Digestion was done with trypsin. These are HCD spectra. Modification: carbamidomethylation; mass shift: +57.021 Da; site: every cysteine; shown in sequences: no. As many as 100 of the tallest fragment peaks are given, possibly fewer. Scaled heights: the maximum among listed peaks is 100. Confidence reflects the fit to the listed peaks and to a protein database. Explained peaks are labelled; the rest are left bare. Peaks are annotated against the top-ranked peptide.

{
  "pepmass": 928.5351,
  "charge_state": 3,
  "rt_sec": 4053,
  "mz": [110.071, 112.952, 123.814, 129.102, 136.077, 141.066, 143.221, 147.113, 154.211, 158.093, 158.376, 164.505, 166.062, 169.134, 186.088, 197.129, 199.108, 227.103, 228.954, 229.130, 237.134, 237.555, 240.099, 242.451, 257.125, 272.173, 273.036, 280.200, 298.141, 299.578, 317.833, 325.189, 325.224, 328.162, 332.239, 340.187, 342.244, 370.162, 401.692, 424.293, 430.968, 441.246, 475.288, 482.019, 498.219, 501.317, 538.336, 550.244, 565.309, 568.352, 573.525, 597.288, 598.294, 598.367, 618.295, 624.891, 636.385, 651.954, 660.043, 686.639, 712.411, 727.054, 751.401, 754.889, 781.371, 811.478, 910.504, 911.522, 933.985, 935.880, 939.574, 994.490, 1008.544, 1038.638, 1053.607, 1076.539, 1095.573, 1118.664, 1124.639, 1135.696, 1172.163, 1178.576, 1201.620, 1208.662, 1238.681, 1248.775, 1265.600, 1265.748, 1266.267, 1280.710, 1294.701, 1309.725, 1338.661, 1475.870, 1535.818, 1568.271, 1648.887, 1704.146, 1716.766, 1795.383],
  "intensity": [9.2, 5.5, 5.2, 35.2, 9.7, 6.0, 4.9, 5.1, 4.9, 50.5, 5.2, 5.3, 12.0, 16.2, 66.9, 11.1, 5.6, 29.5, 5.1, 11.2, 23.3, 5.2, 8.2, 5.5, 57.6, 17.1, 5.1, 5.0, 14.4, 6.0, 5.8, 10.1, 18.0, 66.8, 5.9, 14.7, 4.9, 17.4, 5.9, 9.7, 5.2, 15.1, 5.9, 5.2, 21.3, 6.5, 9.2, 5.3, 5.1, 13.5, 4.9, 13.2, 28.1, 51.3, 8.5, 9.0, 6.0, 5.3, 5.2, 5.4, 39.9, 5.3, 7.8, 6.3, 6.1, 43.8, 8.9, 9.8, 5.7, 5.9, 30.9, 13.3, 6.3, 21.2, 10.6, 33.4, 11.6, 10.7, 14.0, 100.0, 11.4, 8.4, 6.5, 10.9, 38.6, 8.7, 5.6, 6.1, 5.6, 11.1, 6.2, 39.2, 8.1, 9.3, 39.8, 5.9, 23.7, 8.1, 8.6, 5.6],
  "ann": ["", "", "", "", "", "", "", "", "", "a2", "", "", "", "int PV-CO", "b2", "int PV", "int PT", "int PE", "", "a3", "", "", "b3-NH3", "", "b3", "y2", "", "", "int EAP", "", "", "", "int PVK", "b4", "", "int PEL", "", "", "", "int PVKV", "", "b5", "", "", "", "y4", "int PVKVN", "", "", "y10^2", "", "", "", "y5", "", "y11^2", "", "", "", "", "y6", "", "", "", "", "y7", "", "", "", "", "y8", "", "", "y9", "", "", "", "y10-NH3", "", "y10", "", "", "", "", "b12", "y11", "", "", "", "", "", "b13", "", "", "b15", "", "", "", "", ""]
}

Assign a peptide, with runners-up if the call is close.
NAAALSQALRLEAPELPVKVNPTKPR
Confidence in the match: very high, 99%

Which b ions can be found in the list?
b2, b3, b4, b5, b12, b13 and b15.

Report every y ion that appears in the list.
y2, y4, y5, y6, y7, y8, y9, y10 and y11.